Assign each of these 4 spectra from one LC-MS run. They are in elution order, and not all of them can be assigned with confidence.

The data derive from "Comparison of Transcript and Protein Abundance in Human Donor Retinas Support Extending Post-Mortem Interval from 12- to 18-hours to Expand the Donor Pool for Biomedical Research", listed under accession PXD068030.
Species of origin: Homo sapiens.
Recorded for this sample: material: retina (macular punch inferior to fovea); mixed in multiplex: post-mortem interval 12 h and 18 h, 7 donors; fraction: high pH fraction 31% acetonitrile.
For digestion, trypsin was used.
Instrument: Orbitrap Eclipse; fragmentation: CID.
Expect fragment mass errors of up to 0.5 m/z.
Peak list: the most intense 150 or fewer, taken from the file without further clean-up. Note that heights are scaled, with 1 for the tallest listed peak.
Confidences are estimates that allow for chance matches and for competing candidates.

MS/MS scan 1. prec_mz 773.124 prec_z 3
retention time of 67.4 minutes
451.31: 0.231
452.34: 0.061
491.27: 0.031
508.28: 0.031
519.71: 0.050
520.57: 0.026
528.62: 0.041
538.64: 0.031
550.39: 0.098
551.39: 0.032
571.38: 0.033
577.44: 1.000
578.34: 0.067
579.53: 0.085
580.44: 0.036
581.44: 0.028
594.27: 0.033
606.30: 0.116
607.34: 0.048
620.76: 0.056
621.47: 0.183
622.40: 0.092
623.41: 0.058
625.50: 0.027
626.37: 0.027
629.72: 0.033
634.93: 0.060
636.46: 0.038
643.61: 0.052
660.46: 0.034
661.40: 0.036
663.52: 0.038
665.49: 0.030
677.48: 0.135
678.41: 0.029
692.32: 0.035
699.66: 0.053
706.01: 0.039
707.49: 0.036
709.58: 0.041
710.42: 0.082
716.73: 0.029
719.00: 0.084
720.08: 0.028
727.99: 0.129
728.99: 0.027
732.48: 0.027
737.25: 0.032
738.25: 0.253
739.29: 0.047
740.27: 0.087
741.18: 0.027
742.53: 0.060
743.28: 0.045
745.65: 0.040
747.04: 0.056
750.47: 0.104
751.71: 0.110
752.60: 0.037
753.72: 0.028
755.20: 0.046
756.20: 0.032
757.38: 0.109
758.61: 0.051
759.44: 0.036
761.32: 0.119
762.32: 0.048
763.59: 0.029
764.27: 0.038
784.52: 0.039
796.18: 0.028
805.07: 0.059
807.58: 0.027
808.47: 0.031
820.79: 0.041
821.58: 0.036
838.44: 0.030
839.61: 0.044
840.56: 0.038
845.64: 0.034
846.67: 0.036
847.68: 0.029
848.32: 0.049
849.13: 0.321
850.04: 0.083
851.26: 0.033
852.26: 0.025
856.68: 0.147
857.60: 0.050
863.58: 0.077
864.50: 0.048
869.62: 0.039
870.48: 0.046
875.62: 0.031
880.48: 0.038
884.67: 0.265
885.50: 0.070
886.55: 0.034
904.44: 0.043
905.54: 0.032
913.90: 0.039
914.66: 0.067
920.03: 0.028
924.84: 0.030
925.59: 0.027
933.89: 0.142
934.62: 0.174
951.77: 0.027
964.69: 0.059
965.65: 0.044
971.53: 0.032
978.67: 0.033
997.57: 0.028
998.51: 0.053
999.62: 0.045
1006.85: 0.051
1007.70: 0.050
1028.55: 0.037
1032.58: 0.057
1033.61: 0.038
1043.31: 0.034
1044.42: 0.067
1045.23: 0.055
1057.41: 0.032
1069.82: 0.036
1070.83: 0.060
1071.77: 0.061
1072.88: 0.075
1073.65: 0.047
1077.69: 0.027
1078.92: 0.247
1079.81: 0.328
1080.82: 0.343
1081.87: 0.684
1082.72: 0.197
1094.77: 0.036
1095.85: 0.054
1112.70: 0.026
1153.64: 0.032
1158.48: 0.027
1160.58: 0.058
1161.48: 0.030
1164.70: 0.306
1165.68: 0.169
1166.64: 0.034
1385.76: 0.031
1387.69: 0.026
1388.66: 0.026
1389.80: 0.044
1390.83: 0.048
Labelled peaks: 451.31: y1; 452.34: y1 13C; 491.27: b1; 550.39: y2; 551.39: y2 13C; 577.44: b4(2+); 606.30: b2; 607.34: b2 13C; 621.47: y3; 622.40: y3 13C; 677.48: b6(2+); 719.00: b7-H2O(2+); 727.99: b7(2+); 750.47: y4; 849.13: b9(2+); 856.68: y10(2+); 863.58: y5; 864.50: y5 13C; 884.67: b10(2+); 933.89: b11(2+); 964.69: y6; 965.65: y6 13C; 1077.69: y7; 1153.64: b4; 1164.70: y8; 1165.68: y8 13C
Rank 1: (+304.21)-WDK(+304.21)N(+0.98)SLTLEAVK(+304.21)
Match confidence: 99%
Molecular formula: C87[13C]21H176N18[15N]6O30

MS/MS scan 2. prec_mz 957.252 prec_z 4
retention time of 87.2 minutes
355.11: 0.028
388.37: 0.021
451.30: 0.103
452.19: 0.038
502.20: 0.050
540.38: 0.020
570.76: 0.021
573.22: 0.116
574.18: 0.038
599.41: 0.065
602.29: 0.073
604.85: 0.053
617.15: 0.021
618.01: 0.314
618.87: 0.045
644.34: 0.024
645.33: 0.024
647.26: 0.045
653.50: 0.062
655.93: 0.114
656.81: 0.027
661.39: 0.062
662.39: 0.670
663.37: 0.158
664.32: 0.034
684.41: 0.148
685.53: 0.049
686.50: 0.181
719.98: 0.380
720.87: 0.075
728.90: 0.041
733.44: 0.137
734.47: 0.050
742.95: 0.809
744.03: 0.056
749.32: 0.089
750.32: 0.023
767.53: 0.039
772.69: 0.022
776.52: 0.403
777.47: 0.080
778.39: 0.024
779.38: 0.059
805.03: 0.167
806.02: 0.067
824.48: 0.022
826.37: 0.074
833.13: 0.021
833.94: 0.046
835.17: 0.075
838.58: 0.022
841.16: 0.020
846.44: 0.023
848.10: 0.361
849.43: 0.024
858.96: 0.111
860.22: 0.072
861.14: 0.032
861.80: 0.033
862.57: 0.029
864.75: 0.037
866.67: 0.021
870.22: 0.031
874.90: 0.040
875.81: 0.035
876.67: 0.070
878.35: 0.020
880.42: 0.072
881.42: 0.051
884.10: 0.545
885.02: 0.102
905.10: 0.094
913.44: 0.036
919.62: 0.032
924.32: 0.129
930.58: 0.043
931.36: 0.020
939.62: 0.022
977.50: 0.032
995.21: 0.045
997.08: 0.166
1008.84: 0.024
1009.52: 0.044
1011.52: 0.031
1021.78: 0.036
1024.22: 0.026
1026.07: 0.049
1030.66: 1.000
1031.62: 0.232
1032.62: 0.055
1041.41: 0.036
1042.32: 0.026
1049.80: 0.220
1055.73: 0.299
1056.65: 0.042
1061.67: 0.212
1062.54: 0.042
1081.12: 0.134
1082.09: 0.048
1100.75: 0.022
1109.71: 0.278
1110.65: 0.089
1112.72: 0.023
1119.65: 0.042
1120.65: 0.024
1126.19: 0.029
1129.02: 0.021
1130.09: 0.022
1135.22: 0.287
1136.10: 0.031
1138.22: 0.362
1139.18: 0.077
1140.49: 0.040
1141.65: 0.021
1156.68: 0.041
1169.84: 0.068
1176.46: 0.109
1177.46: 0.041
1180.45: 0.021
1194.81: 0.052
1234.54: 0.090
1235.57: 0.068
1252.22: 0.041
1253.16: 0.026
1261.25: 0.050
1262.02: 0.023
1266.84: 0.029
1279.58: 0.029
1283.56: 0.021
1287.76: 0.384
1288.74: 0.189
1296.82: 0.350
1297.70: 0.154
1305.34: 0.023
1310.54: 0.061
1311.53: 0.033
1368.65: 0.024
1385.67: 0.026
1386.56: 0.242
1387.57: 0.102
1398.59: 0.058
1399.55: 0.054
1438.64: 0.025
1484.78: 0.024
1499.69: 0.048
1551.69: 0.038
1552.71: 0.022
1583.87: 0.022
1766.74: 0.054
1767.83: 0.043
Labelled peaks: 451.30: y1; 618.01: y9(2+); 655.93: b10(2+); 662.39: y3; 663.37: y3 13C; 684.41: b11(2+); 719.98: b12(2+); 733.44: y4; 734.47: y4 13C; 776.52: b13(2+); 779.38: b5; 805.03: b14(2+); 884.10: b16(2+); 1009.52: y6; 1011.52: b7; 1030.66: y17(2+); 1081.12: y18(2+) or b20-H2O(2+); 1109.71: y19(2+); 1138.22: y20(2+); 1140.49: b8; 1141.65: b8 13C; 1234.54: y9; 1235.57: y9 13C; 1287.76: b24-H2O(2+) or y10-H2O; 1296.82: b24(2+); 1310.54: b10; 1311.53: b10 13C; 1438.64: b12
Rank 1: (+304.21)-FGQAATMEGIGAIGGTPPAFN(+0.98)RAAPGAEFAPNK(+304.21)
Match confidence: 85%
Molecular formula: C159[13C]14H267N41[15N]4O50S

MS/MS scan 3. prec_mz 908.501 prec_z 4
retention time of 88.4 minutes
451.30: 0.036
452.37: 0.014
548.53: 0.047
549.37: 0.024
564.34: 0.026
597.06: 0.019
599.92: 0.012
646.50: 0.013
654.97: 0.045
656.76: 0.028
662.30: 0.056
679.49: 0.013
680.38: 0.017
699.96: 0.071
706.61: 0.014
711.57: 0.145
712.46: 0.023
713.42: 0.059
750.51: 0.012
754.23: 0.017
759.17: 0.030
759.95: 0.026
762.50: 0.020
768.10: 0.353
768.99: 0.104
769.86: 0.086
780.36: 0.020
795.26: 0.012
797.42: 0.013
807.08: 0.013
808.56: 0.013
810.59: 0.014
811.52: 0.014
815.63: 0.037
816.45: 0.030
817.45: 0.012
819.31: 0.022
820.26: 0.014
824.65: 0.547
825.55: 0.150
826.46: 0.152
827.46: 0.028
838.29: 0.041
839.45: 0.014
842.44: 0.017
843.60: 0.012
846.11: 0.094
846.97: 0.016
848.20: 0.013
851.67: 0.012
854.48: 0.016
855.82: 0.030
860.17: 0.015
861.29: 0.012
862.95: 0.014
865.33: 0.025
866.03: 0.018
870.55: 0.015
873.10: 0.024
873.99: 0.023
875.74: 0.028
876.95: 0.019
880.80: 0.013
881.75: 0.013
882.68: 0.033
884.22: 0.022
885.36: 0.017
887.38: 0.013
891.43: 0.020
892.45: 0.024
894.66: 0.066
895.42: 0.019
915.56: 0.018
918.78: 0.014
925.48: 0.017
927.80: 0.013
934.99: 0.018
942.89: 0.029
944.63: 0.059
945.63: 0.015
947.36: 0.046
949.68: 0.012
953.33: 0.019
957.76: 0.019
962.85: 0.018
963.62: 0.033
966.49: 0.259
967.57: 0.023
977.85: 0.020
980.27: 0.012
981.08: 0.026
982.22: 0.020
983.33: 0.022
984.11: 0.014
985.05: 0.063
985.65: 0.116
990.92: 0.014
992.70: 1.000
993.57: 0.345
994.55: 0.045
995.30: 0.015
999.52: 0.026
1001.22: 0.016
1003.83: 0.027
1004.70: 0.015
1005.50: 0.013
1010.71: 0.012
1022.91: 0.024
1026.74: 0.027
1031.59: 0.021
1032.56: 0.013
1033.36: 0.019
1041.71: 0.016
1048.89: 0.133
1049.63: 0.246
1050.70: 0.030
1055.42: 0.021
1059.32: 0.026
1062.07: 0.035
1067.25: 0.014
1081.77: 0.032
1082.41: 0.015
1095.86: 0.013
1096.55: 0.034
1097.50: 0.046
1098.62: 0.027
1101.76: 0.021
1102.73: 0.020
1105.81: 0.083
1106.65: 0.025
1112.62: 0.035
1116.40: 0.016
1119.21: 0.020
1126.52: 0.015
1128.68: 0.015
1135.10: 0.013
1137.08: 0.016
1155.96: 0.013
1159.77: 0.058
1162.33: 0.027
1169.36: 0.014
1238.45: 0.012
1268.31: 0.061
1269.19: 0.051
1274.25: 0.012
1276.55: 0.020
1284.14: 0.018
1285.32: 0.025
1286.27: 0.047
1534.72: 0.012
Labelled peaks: 451.30: y1; 452.37: y1 13C; 711.57: b11(2+); 768.10: b12(2+); 824.65: b13(2+); 826.46: a5; 846.11: y14(2+) or y22(3+); 894.66: y15(2+); 992.70: y17(2+); 1031.59: y8; 1032.56: y8 13C; 1048.89: y18(2+); 1105.81: y19(2+); 1162.33: y20(2+); 1268.31: y22(2+)
Rank 1: (+304.21)-HIADLAGNPDLILPVPAFNVIN(+0.98)GGSHAGNK(+304.21)
Match confidence: 75%
Also possible: (+304.21)-HIADLAGNPDLILPVPAFNVINGGSHAGN(+0.98)K(+304.21) (confidence 5%); (+304.21)-HIADLAGNPDLILPVPAFN(+0.98)VINGGSHAGNK(+304.21) (confidence 5%)
The peaks do not settle the modification site.

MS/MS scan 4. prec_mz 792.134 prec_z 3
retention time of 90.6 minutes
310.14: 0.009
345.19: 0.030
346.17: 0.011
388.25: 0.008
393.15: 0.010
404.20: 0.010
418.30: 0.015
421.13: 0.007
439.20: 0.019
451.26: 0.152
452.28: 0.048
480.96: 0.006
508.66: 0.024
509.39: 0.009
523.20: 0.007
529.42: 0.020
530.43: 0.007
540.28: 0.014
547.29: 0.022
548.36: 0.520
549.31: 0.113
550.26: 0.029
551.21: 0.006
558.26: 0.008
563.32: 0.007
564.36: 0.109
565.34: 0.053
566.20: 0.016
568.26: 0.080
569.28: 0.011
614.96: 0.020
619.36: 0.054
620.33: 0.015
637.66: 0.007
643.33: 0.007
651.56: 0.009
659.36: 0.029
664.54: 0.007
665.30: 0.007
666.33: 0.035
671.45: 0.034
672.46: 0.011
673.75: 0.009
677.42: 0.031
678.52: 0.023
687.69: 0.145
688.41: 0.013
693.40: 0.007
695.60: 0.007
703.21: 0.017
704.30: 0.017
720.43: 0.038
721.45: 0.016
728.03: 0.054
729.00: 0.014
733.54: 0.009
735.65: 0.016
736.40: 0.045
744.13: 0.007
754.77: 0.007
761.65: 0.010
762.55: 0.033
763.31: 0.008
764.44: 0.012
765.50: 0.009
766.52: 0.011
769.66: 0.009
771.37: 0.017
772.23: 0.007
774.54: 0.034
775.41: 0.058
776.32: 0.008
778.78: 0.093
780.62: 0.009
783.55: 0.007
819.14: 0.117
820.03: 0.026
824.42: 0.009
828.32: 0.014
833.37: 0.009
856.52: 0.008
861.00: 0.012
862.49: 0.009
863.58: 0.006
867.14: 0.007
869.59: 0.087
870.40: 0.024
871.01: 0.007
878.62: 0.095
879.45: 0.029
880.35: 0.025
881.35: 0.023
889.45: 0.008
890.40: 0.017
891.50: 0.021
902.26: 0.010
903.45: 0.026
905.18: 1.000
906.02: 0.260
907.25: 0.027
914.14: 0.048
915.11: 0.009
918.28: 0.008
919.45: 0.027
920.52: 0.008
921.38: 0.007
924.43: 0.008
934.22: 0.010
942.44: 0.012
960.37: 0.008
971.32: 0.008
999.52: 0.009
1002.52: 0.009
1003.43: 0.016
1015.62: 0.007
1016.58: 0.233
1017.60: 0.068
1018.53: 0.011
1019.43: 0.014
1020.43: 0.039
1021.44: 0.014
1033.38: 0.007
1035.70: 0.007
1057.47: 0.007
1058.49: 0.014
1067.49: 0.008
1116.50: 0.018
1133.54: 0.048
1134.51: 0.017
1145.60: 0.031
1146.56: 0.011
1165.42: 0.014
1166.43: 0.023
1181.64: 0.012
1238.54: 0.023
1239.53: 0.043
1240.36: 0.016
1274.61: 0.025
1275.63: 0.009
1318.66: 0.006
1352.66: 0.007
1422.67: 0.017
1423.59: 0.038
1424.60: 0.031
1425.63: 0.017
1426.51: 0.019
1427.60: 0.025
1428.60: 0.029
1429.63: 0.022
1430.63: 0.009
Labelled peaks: 451.26: y1; 452.28: y1 13C; 548.36: y2; 549.31: y2 13C; 619.36: y3; 620.33: y3 13C; 671.45: b11(2+); 687.69: y10(2+); 720.43: y4; 721.45: y4 13C; 736.40: y11(2+); 762.55: b13-H2O(2+); 775.41: b6; 776.32: b6 13C; 819.14: b14-H2O(2+); 869.59: b15-H2O(2+); 878.62: b15(2+); 903.45: b7; 905.18: b16-H2O(2+) or y15-H2O(2+); 1016.58: y7-NH3; 1017.60: y7-NH3 13C
Rank 1: (+304.21)-GN(+0.98)AGGIQPDLLISLTAPK(+304.21)
Match confidence: 45%
Also possible: (+304.21)-GNAGGIQ(+0.98)PDLLISLTAPK(+304.21) (confidence 15%)
The peaks do not settle the modification site.